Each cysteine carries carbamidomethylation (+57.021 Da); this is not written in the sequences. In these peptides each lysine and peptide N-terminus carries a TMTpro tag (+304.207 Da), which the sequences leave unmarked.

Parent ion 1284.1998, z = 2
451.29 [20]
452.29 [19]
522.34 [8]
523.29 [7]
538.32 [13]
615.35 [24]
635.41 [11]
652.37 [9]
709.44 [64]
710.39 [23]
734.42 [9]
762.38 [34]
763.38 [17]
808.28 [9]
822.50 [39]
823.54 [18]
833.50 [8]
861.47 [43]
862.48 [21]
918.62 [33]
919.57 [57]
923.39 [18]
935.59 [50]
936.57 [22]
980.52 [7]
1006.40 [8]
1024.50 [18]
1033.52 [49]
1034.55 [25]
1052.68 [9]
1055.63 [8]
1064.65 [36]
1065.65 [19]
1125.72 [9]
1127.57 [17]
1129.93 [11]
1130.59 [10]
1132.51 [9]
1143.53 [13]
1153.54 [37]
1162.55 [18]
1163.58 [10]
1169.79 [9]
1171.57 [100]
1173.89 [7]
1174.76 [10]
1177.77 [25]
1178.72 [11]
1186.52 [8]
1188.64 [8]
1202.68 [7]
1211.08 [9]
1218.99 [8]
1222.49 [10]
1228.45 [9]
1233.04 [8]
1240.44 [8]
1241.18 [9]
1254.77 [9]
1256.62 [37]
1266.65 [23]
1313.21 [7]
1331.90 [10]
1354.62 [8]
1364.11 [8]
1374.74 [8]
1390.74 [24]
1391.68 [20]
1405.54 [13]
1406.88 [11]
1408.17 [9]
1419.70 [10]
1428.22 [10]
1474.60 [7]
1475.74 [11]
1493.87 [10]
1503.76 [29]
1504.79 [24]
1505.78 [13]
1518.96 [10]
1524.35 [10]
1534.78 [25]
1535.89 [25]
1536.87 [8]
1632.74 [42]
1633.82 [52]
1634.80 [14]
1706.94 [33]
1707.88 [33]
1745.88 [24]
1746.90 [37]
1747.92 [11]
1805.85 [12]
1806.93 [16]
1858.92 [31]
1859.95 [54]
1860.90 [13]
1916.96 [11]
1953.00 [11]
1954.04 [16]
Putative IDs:
1. FYFVGDEDLLEIIGNSK - 99%
Mass error: +1.3 ppm
Bonds covered: 15 of 16
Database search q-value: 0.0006
Source protein: Cytoplasmic dynein 1 heavy chain 1 (DYNC1H1, Q14204)
Protein positions: 1629-1645
Measured neutral mass: 2566.385 Da
Order not fixed by the main ion series: D8-L9
Marked peaks: y1 (451.29) | y2 (538.32) | y3 (652.37) | y4 (709.44) | y5 (822.50) | y6 (935.59) | y7 (1064.65) | y8 (1177.77) | y11 (1534.78) | y13 (1706.94) | y14 (1805.85) | y15 (1953.00) | b1 (452.29) | b2 (615.35) | b3 (762.38) | b4 (861.47) | b5 (918.62) | b6 (1033.52) | b7 (1162.55) | b9 (1390.74) | b10 (1503.76) | b11 (1632.74) | b12 (1745.88) | b13 (1858.92) | y3-NH3 (635.41) | a3 (734.42) | a4 (833.50) | a10 (1475.74) | y4 M+1 (710.39) | b3 M+1 (763.38) | y5 M+1 (823.54) | b4 M+1 (862.48) | y6 M+1 (936.57) | b6 M+1 (1034.55) | y7 M+1 (1065.65) | b7 M+1 (1163.58) | y8 M+1 (1178.72) | b9 M+1 (1391.68) | b10 M+1 (1504.79) | y11 M+1 (1535.89) | b11 M+1 (1633.82) | y13 M+1 (1707.88) | y14 M+1 (1806.93) | y15 M+1 (1954.04)

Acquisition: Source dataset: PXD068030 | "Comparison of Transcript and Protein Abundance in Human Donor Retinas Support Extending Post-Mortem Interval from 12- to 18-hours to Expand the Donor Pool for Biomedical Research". The sample derives from Homo sapiens. The sample: material: retina (macular punch inferior to fovea); mixed in multiplex: post-mortem interval 12 h and 18 h, 7 donors; fraction: high pH fraction 31% acetonitrile. Digestion protease: trypsin. Instrument: Orbitrap Eclipse; fragmentation: CID. Fragment masses are of low resolution, good to about 0.5 m/z.